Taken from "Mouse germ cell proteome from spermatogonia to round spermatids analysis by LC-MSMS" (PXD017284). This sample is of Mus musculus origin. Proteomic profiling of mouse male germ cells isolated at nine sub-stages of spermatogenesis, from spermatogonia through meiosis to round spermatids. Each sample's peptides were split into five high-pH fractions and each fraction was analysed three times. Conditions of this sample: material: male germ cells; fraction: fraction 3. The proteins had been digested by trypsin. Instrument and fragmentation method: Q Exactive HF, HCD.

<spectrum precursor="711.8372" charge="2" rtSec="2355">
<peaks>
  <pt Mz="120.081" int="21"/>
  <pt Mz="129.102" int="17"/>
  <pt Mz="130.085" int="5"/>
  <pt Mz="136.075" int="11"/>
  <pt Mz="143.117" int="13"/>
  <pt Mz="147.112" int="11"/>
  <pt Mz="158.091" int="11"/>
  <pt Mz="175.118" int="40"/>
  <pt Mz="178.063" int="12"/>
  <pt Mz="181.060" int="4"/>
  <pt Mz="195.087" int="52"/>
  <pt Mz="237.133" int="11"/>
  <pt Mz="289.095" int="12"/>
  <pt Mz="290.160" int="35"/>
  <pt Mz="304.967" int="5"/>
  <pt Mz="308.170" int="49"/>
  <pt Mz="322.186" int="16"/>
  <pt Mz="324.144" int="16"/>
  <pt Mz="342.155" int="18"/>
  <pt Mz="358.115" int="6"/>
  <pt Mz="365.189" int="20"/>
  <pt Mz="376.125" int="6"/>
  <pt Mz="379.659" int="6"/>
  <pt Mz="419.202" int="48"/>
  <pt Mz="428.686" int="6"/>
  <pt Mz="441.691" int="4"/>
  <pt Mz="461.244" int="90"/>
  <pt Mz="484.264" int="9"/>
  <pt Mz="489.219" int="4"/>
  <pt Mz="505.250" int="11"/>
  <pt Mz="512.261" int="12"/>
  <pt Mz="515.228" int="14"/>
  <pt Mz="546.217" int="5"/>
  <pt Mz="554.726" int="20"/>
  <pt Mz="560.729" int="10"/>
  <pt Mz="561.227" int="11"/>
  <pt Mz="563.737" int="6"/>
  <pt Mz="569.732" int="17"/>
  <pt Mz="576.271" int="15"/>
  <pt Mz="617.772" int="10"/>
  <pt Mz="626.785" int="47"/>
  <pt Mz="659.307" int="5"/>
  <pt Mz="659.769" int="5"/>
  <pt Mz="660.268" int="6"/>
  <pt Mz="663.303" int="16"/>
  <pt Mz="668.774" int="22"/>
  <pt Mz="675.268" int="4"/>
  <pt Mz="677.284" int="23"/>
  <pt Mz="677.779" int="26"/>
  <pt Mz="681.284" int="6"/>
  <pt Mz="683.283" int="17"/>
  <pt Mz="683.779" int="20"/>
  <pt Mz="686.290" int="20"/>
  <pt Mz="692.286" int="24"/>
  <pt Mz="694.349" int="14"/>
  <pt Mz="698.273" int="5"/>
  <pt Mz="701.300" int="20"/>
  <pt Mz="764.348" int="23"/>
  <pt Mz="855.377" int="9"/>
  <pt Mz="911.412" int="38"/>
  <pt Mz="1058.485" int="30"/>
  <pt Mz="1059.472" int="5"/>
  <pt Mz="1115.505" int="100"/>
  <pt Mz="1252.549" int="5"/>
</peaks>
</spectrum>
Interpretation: AVHGFFTSN[Deamidated]NATR
Estimated probability: 98%
Close rivals: nothing close
Monoisotopic mass: 1421.6688 Da | Bonds covered: 9 of 12 | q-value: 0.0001 | Protein's organism: Mus musculus | Residues whose order the peaks leave open: A1-V2, N10-T12
Peaks accounted for: 120.081 -> Imm-F, 143.117 -> a2, 158.091 -> y1-NH3, 175.118 -> y1, 195.087 -> HG internal, 237.133 -> VH internal, 290.160 -> b3-H2O, 308.170 -> b3, 342.155 -> HGF internal, 365.189 -> b4, 461.244 -> y4, 484.264 -> a5, 489.219 -> HGFF internal, 512.261 -> b5, 576.271 -> y5, 626.785 -> y11++, 663.303 -> y6, 764.348 -> y7, 911.412 -> y8, 1058.485 -> y9, 1115.505 -> y10